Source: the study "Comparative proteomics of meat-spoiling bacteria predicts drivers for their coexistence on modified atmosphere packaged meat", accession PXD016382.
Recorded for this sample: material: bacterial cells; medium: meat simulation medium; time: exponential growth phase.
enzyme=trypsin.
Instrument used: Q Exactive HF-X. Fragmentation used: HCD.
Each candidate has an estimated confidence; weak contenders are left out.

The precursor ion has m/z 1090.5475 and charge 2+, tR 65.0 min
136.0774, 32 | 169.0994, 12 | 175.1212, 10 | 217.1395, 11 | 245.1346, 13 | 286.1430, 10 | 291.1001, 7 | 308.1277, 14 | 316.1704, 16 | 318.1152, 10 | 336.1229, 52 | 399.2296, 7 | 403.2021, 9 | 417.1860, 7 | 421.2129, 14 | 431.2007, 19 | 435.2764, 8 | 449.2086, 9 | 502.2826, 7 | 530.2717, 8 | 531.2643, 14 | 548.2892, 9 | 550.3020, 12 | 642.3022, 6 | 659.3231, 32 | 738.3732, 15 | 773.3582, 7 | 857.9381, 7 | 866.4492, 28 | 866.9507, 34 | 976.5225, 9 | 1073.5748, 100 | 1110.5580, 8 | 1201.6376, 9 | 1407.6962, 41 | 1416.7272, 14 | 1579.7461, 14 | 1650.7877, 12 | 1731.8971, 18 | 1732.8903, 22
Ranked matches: {"N(+0.98)GYIPAFSQQPPTLDDIFR": "good"}
Calculated mass: 2179.0586 Da; Mass error: +10.0 ppm; Explained intensity: 74%; Residues the ladder does not order: N1-Y3, P5-F7, S8-Q9, P12-D15, I17-F18
Fragment assignments:
136.0774, 32 "imm. Y" | 169.0994, 12 "internal PA" | 175.1212, 10 "y1" | 217.1395, 11 "?" | 245.1346, 13 "?" | 286.1430, 10 "?" | 291.1001, 7 "?" | 308.1277, 14 "a3" | 316.1704, 16 "internal PAF" | 318.1152, 10 "b3-H2O" | 336.1229, 52 "b3" | 399.2296, 7 "?" | 403.2021, 9 "internal PAFS" | 417.1860, 7 "?" | 421.2129, 14 "a4" | 431.2007, 19 "b4-H2O" | 435.2764, 8 "y3" | 449.2086, 9 "b4" | 502.2826, 7 "?" | 530.2717, 8 "?" | 531.2643, 14 "internal PAFSQ" | 548.2892, 9 "?" | 550.3020, 12 "y4" | 642.3022, 6 "?" | 659.3231, 32 "internal PAFSQQ" | 738.3732, 15 "?" | 773.3582, 7 "?" | 857.9381, 7 "y15-NH3++" | 866.4492, 28 "y15++" | 866.9507, 34 "y15++ 13C" | 976.5225, 9 "y8" | 1073.5748, 100 "y9" | 1110.5580, 8 "?" | 1201.6376, 9 "y10" | 1407.6962, 41 "?" | 1416.7272, 14 "y12" | 1579.7461, 14 "?" | 1650.7877, 12 "?" | 1731.8971, 18 "y15" | 1732.8903, 22 "y15 13C"